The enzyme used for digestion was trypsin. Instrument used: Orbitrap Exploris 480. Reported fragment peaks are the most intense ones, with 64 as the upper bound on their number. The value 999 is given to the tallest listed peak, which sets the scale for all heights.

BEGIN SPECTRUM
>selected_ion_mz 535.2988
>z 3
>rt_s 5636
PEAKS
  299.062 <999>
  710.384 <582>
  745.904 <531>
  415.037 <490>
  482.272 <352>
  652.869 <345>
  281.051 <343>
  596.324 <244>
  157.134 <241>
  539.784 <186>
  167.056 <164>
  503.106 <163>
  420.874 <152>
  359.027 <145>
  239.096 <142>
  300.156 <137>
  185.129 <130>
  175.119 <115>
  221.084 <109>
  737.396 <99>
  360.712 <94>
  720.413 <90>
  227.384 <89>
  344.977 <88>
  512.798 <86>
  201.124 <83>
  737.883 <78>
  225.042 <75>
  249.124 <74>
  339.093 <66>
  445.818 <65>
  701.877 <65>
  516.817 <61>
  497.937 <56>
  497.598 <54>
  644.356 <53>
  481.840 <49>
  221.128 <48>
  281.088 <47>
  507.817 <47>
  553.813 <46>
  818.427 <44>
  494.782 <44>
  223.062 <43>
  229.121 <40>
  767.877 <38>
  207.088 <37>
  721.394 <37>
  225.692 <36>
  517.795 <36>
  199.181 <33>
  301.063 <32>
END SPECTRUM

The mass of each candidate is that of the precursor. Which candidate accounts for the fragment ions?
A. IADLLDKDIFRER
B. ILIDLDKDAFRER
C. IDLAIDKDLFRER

Which one? A, IADLLDKDIFRER.

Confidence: 0.99
Assigned peaks: a2 = 157.134, y1 = 175.119, b2 = 185.129, int DL-28 = 201.124, int DL = 229.121, b3 = 300.156, y5^2+ = 360.712, y7^2+ = 482.272, y8^2+ = 539.784, y9^2+ = 596.324, y10-17^2+ = 644.356, y10^2+ = 652.869, y11-17^2+ = 701.877, y11^2+ = 710.384, y5 = 720.413, y12-17^2+ = 737.396, y12^2+ = 745.904, y6-17 = 818.427